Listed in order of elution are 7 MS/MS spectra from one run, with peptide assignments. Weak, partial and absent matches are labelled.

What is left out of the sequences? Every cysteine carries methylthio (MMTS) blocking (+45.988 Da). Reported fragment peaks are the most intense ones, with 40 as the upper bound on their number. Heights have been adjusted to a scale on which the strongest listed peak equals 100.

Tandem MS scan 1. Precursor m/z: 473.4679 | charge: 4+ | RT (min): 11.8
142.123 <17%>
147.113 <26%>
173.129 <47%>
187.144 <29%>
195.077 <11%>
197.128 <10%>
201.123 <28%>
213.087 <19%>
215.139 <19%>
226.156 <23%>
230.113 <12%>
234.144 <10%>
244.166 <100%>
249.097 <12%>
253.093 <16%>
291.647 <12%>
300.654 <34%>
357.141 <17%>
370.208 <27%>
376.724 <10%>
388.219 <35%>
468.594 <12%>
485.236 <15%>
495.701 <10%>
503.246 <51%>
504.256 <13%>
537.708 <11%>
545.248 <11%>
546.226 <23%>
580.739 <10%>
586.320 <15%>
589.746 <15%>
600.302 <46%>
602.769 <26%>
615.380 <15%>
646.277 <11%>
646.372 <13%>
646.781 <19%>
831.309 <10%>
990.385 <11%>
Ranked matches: {"LTVEHDHQEDSPDGSPK": "99%"}
Labelled peaks:
y2 244.166
y5 503.246
int(TV-CO) 173.129
y6 600.302
y4 388.219
y6++ 300.654
a2 187.144
int(TV) 201.123
y4-H2O 370.208
b10++ 602.769
y1 147.113
y2-H2O 226.156
b2 215.139
int(PD) 213.087
int(SPDG) 357.141
int(HD) 253.093
y5-H2O 485.236
y6-H2O++ 291.647
b11++ 646.277
b9++ 545.248
b2-H2O 197.128

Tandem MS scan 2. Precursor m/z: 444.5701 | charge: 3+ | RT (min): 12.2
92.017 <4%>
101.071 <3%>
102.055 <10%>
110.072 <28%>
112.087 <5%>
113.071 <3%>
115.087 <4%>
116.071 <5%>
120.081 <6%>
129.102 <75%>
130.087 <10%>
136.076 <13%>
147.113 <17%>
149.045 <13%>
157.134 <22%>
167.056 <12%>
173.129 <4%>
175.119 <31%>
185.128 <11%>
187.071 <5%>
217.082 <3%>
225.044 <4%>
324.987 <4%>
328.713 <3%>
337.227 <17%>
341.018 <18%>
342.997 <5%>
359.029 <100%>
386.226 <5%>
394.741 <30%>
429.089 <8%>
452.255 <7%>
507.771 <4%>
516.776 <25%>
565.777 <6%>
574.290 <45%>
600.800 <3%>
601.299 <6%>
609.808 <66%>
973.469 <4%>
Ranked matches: {"LADEDDRLTKR": "99%"}
Labelled peaks:
y10++ 609.808
y9++ 574.290
y1 175.119
y6++ 394.741
y8++ 516.776
a2 157.134
y5++ 337.227
b2 185.128
Imm-E 102.055
y7++ 452.255
y10-NH3++ 601.299
y9-NH3++ 565.777
y6-NH3++ 386.226
Imm-R-NH3 112.087
int(AD) 187.071
y8-H2O++ 507.771
y10-H2O++ 600.800
y5-NH3++ 328.713

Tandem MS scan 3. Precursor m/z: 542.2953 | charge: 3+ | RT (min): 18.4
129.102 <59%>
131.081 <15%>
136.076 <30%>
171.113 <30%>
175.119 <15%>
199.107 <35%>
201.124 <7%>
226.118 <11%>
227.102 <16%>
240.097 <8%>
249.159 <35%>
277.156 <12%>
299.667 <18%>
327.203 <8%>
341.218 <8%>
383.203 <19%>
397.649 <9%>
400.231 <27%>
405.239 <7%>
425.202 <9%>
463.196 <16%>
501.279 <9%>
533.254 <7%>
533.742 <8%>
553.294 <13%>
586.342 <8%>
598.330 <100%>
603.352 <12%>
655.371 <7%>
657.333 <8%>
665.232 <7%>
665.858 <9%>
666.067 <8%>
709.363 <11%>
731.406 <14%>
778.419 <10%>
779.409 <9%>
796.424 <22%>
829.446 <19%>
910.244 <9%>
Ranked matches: {"YIKPTPEPTPTPQR": "99%"}
Labelled peaks:
y5 598.330
int(PT) 199.107
a2 249.159
int(PT-CO) 171.113
Imm-Y 136.076
y3 400.231
y7 796.424
b7 829.446
y3-NH3 383.203
y5++ 299.667
int(PE) 227.102
y1 175.119
y13++ 731.406
y10-H2O++ 553.294
b2 277.156
b5 603.352
int(PQ) 226.118
y7-H2O 778.419
int(PTPE) 425.202
y12-H2O++ 665.858
y4 501.279
y7-NH3 779.409
int(KPT) 327.203

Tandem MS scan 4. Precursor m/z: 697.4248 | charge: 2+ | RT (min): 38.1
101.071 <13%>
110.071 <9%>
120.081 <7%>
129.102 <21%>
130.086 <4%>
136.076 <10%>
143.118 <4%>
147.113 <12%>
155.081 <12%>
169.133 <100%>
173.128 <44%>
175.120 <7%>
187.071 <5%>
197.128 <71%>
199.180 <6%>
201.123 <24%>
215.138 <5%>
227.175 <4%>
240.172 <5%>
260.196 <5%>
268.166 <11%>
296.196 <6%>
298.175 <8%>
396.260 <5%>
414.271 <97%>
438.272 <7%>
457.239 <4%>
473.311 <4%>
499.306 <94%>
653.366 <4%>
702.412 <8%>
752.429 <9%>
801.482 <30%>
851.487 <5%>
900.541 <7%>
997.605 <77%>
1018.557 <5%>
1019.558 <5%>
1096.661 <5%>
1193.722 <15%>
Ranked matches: {"TVPVPVVQTQVVK": "99%"}
Labelled peaks:
int(VP-CO) 169.133
y9++ 499.306
y9 997.605
int(VP) 197.128
a2 173.128
y7 801.482
b2 201.123
y1-H2O 129.102
y11 1193.722
Imm-Q 101.071
y1 147.113
b3 298.175
y6 702.412
y8 900.541
int(VPV) 296.196
y10 1096.661
y1-NH3 130.086
y4 473.311
int(VQTQ) 457.239

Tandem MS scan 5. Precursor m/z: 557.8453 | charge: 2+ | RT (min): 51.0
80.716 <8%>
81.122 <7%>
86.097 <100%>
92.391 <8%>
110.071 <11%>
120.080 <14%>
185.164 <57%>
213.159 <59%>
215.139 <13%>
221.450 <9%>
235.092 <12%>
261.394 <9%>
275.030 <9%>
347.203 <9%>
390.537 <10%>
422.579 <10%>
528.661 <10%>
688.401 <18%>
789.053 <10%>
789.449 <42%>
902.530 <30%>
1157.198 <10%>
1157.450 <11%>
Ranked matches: {"LVKDSTKPVK": "60%"}
Labelled peaks:
Imm-L/I 86.097
b2 213.159
a2 185.164
y8 902.530

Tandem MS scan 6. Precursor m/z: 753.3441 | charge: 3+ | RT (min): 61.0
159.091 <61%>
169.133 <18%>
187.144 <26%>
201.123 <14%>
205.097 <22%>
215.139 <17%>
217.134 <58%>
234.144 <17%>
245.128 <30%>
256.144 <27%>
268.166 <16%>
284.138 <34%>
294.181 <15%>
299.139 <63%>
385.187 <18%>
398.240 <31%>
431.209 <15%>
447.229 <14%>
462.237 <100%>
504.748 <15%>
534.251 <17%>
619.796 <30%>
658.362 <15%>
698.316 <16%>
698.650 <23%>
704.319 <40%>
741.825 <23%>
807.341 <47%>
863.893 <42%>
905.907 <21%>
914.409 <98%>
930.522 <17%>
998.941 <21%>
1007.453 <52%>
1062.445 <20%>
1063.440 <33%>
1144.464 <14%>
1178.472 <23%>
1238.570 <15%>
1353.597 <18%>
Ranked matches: {"FPWTLMEDTEDRFNQNSK": "99%"}
Labelled peaks:
y15++ 914.409
Imm-W 159.091
a2 217.134
y16++ 1007.453
y13++ 807.341
y14++ 863.893
y17+++ 704.319
int(PW) 284.138
y10++ 619.796
b2 245.128
int(PW-CO) 256.144
int(TL-CO) 187.144
y12++ 741.825
y15-NH3++ 905.907
y16-NH3++ 998.941
y11 1353.597
int(PWT) 385.187
int(TL) 215.139
y2 234.144
b3 431.209
y8++ 504.748
y10 1238.570
y7++ 447.229

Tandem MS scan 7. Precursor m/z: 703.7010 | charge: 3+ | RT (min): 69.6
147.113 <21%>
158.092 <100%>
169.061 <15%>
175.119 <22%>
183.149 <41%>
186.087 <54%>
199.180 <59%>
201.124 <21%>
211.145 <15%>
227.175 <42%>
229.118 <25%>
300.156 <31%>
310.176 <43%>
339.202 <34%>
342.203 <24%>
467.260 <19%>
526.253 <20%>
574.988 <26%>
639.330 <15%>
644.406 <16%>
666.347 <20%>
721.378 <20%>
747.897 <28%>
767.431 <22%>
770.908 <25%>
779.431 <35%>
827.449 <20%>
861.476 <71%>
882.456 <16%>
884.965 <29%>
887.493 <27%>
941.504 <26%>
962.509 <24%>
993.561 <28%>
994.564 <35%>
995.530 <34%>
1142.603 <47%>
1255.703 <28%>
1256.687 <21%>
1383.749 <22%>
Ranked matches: {"NASDPIQQLFLDKLSEYK": "99%"}
Labelled peaks:
a2 158.092
y14++ 861.476
b2 186.087
y9 1142.603
y2 310.176
int(PI-CO) 183.149
y8 995.530
int(PIQ) 339.202
y10 1255.703
y12-NH3++ 747.897
int(LD) 229.118
y16++ 962.509
y6 767.431
y11 1383.749
y1 147.113
int(LS) 201.124
y4 526.253
int(PIQQ) 467.260
y7 882.456
y5 639.330
b2-NH3 169.061
int(PI) 211.145

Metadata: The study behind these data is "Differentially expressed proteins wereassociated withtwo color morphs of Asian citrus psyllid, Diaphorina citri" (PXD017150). The sample was sourced from Diaphorina citri. Proteolysis was carried out with trypsin. The instrument used was Q Exactive.